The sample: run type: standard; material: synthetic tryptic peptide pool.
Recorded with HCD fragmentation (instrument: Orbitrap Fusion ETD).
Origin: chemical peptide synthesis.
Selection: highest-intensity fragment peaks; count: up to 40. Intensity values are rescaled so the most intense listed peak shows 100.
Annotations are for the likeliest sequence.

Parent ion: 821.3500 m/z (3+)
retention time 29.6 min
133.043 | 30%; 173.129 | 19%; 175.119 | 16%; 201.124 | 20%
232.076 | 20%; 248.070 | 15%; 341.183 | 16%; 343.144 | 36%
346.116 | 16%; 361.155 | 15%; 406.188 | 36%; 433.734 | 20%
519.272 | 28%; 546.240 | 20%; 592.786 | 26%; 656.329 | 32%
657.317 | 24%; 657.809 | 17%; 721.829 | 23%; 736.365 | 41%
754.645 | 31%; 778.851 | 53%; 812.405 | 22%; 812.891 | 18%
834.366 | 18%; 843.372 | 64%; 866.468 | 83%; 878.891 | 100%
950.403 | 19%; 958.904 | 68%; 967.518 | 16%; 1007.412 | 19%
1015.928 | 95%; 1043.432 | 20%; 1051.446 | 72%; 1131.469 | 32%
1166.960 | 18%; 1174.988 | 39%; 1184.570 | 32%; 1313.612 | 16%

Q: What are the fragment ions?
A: [(175.12, "y1 +R"), (406.19, "y3 +AC(+57.02)"), (519.27, "y4 +L"), (656.33, "y5 +H"), (866.47, "y7 +PL"), (433.73, "y7++"), (967.52, "y8 +T"), (1184.57, "y10 +GC(+57.02)"), (592.79, "y10++"), (1313.61, "y11 +E"), (657.32, "y11++"), (721.83, "y12++ +E"), (778.85, "y13++ +N"), (843.37, "y14++ +E"), (878.89, "y15++ +A"), (958.90, "y16++ +C(+57.02)"), (1015.93, "y17++ +N"), (1051.45, "y18++ +A"), (1131.47, "y19++ +C(+57.02)"), (754.65, "y19+++"), (1174.99, "y20++ +S"), (201.12, "b2 +IS"), (361.16, "b3 +C(+57.02)"), (546.24, "b5 +AN"), (834.37, "y14-H2O++"), (950.40, "y16-NH3++"), (1007.41, "y17-NH3++"), (343.14, "b3-H2O"), (173.13, "a2"), (232.08, "int C(+57.02)A"), (248.07, "int SC(+57.02)"), (346.12, "int C(+57.02)AN"), (133.04, "imm. C(cam)"), (657.81, "y11++ 13C")]

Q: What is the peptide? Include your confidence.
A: ISC(+57.02)ANC(+57.02)AENEEGC(+57.02)TPLHLAC(+57.02)R
Conf.: 0.99